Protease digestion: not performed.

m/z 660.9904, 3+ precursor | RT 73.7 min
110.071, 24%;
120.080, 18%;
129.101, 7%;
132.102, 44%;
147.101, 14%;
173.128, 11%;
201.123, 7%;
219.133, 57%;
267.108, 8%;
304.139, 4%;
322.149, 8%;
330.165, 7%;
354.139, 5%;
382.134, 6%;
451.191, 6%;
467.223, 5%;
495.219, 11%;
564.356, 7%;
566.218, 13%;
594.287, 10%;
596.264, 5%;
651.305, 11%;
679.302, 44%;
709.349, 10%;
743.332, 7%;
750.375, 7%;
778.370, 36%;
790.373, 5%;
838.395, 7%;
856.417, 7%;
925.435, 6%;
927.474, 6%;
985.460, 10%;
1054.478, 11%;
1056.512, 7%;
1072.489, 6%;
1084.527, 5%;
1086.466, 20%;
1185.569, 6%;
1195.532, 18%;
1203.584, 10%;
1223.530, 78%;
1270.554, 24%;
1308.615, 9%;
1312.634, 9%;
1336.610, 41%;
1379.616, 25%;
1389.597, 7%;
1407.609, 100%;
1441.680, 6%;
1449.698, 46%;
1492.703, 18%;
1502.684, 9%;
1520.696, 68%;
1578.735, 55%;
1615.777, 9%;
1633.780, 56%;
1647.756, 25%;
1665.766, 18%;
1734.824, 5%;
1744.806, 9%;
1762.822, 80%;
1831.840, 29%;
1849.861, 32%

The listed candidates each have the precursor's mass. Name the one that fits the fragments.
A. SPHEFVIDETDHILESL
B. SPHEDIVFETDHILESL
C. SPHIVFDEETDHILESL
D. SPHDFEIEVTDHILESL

Option B. Compare the matched b and y ions: 14 for A, 18 for B, 14 for C and 12 for D.

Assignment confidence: confident, 99%
Interpreted peaks: imm. H 110.071 | imm. F 120.080 | y1 132.102 | y2-H2O 201.123 | y2 219.133 | internal HE 267.108 | b3-H2O 304.139 | b3 322.149 | y3-H2O 330.165 | internal TDH 354.139 | internal HED 382.134 | b4 451.191 | internal TDHI 467.223 | internal HEDI 495.219 | b5 566.218 | a6 651.305 | b6 679.302 | a7 750.375 | b7 778.370 | b8 925.435 | y8 927.474 | b9 1054.478 | y9 1056.512 | y10-H2O 1185.569 | y10 1203.584 | b11 1270.554 | a12 1379.616 | b12-H2O 1389.597 | b12 1407.609 | a13 1492.703 | b13-H2O 1502.684 | b13 1520.696 | b14-H2O 1615.777 | b14 1633.780 | a15 1734.824 | b15-H2O 1744.806 | b15 1762.822 | b16-H2O 1831.840 | b16 1849.861